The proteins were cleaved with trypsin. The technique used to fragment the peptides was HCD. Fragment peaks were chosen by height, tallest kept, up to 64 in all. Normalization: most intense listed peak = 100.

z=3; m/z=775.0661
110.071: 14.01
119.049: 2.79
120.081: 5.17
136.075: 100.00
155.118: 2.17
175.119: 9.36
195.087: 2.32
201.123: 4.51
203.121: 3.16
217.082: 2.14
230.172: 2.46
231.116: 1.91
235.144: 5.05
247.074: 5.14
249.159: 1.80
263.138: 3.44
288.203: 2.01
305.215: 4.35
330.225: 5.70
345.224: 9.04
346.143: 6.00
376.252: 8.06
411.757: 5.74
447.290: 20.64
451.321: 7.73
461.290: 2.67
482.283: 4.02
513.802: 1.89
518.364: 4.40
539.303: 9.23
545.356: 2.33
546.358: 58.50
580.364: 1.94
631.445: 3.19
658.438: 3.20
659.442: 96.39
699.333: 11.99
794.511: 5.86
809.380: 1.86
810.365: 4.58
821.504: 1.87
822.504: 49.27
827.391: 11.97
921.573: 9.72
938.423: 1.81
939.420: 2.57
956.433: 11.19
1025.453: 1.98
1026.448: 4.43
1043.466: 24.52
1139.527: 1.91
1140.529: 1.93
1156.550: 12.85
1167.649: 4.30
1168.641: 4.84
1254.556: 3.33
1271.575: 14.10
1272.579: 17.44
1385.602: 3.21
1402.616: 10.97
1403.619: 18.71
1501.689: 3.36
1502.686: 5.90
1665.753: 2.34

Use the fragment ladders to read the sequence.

The neutral mass of the precursor (m/z 775.0661, 3+) is 2322.176 Da.

y ladder, read from the C-terminal end, beginning with water plus a proton (19.018):
y1 175.119: +156.101 = R
y2 288.203: +113.084 = L/I
y3 345.224: +57.021 = G
y4 482.283: +137.059 = H
y5 539.303: +57.020 = G
y6 699.333: +160.030 = C(+57.02)
y7 827.391: +128.058 = Q
y8 956.433: +129.042 = E
y9 1043.466: +87.033 = S
y10 1156.550: +113.084 = L/I
y11 1271.575: +115.025 = D
y12 1402.616: +131.041 = M
y13 1501.689: +99.073 = V
Delta mass, final y ion to intact peptide (MH+): 821.49 = a gap, left open

b series, N-terminal residue first, counted from a proton (1.007):
b1 376.252: +375.245 = A with the terminal +304.21
b2 447.290: +71.038 = A
b3 546.358: +99.068 = V
b4 659.442: +113.084 = L/I
b5 822.504: +163.062 = Y
b6 921.573: +99.069 = V
b8 1167.649: +246.076 = a gap (could be D + M, in either order)

Answer: the peptide is [TMTpro]-AAVLYVMDLSEQC[Carbamidomethyl]GHGLR, with calculated mass 2322.179 Da. Caveat: nothing in these steps tells L from I.

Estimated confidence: near certain, 99%
Interpreted peaks:
175.119 y1
288.203 y2
345.224 y3
482.283 y4
539.303 y5
699.333 y6
827.391 y7
956.433 y8
1043.466 y9
1156.550 y10
1271.575 y11
1402.616 y12
1501.689 y13
376.252 b1
447.290 b2
546.358 b3
659.442 b4
822.504 b5
921.573 b6
1167.649 b8
810.365 y7-NH3
938.423 y8-H2O
939.420 y8-NH3
1025.453 y9-H2O
1026.448 y9-NH3
1139.527 y10-NH3
1254.556 y11-NH3
1385.602 y12-NH3
518.364 a3
631.445 a4
794.511 a5
195.087 GH internal
201.123 LS internal
203.121 VM-CO internal
217.082 SE internal
231.116 VM internal
235.144 YV-CO internal
247.074 MD internal
263.138 YV internal
346.143 VMD internal
110.071 Imm-H
136.075 Imm-Y
305.215 whole tag
1140.529 y10-NH3+i
1272.579 y11+i
1403.619 y12+i
1502.686 y13+i